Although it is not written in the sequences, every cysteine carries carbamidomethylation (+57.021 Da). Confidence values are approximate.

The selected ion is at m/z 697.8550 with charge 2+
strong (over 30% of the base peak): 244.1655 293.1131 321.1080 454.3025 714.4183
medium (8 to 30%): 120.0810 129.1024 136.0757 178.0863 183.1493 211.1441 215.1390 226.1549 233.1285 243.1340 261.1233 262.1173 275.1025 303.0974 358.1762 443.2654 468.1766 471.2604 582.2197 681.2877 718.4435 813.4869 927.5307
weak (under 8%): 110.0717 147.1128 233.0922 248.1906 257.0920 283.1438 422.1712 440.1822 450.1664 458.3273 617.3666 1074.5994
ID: [Acetyl]-DYFNVPYPLPK
How sure: 0.99
PTMs: acetylation on the N-terminus; Precursor mass error: +2.6 ppm; Bond coverage: 8 of 10; Observed mass: 1393.695 Da
Identified fragments: 120.0810: immonium F, 129.1024: y1-H2O, 136.0757: immonium Y, 147.1128: y1, 183.1493: int. PL-CO, 211.1441: int. PL, 226.1549: y2-H2O, 233.1285: int. PY-CO, 244.1655: y2, 261.1233: int. PY, 262.1173: int. FN, 293.1131: a2, 303.0974: b2-H2O, 321.1080: b2, 358.1762: int. PYP, 440.1822: a3, 450.1664: b3-H2O, 454.3025: y4, 468.1766: b3, 471.2604: int. PYPL, 582.2197: b4, 617.3666: y5, 681.2877: b5, 714.4183: y6, 813.4869: y7, 927.5307: y8, 1074.5994: y9

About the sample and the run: Species: Homo sapiens. Sample conditions: strain: SH-SY5Y; material: cells; genotype: tetracycline-inducible TrkA expression, induced; treatment: NGF, unstimulated control (SILAC mix); method: Q Exactive, triple SILAC labelling; extract: whole proteome, fractionated; silac time points: 0, 24, 48 h; fraction: F3. The proteins had been digested by trypsin. Fragmentation | HCD.